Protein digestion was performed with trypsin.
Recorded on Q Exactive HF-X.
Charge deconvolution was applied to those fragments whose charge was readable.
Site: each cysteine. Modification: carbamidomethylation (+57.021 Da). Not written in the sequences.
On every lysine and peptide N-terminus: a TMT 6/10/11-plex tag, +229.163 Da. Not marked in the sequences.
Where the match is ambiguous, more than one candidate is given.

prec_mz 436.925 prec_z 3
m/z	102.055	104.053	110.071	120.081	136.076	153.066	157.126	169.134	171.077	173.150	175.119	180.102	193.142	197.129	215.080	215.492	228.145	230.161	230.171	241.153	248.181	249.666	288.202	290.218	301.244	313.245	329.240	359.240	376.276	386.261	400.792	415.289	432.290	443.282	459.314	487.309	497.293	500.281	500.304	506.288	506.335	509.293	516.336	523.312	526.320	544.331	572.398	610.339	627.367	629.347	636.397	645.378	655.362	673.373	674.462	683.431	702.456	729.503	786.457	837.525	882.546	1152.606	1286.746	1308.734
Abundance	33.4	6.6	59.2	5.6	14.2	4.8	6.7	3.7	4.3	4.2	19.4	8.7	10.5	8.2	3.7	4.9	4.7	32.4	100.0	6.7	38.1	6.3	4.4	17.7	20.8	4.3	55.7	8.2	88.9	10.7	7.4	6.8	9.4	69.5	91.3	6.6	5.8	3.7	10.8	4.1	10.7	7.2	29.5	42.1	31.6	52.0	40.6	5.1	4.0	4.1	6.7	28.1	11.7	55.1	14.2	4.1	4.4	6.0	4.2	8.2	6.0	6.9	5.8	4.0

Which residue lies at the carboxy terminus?
The residue is lysine (K).

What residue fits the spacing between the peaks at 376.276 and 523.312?
Peak-to-peak difference 147.036; matches methionine (M) with oxidation, residue mass 147.035.

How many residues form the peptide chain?
It contains 7 residues.

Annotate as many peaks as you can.
m/z 376.276: y1 +K
m/z 523.312: y2 +M[Oxidation]
m/z 636.397: y3 +L
m/z 329.240: b1 +V
m/z 443.282: b2 +N
m/z 544.331: b3 +T
m/z 673.373: b4 +E
m/z 786.457: b5 +L
m/z 459.314: y2-64
m/z 506.288: y2-17
m/z 572.398: y3-64
m/z 526.320: b3-18
m/z 655.362: b4-18
m/z 301.244: a1
m/z 415.289: a2
m/z 516.336: a3
m/z 645.378: a4
m/z 102.055: imm. E
m/z 104.053: imm. M
m/z 230.171: tag ion

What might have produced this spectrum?
* VNTELM[Oxidation]K	0.99

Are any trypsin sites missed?
Missed cleavages: none.

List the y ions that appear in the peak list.
y1, y2 and y3.

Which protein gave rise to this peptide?
Tripeptidyl-peptidase 1 (TPP1, O14773), residues 340 to 346.